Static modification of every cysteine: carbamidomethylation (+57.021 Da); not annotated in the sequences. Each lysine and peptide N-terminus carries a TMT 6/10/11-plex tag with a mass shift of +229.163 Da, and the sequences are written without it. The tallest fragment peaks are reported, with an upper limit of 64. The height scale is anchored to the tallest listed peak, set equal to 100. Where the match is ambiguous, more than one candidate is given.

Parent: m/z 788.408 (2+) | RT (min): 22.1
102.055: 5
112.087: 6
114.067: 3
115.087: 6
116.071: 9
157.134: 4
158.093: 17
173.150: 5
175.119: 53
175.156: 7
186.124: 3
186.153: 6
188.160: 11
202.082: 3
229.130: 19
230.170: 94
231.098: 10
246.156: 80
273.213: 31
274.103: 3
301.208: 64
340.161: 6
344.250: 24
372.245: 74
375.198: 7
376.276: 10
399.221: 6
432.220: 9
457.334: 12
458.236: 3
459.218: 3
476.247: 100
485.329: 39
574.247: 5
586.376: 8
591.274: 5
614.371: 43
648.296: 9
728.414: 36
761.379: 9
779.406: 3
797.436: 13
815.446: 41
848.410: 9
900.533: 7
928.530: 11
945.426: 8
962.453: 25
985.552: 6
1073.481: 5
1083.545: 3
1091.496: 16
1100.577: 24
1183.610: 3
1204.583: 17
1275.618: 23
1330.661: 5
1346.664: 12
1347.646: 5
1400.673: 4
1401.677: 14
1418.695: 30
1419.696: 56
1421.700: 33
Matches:
#1 AALENSLGDTEAR	very high, 99%
PTMs: only the fixed ones
Intensity explained: 80%
Cleavages seen: 12 of 12
Source protein: Keratin 94 (krt94, Q05AL9)
Location: 334-346
Organism: Danio rerio
Neutral mass: 1574.801 Da
Stretches of unproven order: none
Identified fragments: 175.119 [y1], 246.156 [y2], 375.198 [y3], 476.247 [y4], 591.274 [y5], 648.296 [y6], 761.379 [y7], 848.410 [y8], 962.453 [y9], 1091.496 [y10], 1204.583 [y11], 1275.618 [y12], 301.208 [b1], 372.245 [b2], 485.329 [b3], 614.371 [b4], 728.414 [b5], 815.446 [b6], 928.530 [b7], 985.552 [b8], 1100.577 [b9], 1330.661 [b11], 158.093 [y1-17], 229.130 [y2-17], 458.236 [y4-18], 459.218 [y4-17], 574.247 [y5-17], 945.426 [y9-17], 1073.481 [y10-18], 797.436 [b6-18], 1083.545 [b9-17], 1183.610 [b10-18], 273.213 [a1], 344.250 [a2], 457.334 [a3], 586.376 [a4], 900.533 [a7], 779.406 [precursor-18^2], 202.082 [internal NS], 231.098 [internal TE], 274.103 [internal GDT], 102.055 [E immonium], 112.087 [R-17 immonium], 230.170 [whole tag]

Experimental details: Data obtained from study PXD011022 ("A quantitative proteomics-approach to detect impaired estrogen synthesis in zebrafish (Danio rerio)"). The analysed material came from Danio rerio. Recorded for this sample: material: testis; time: 21 days exposure. The peptides come from proteins digested with trypsin. The mass spectrometer was Q Exactive.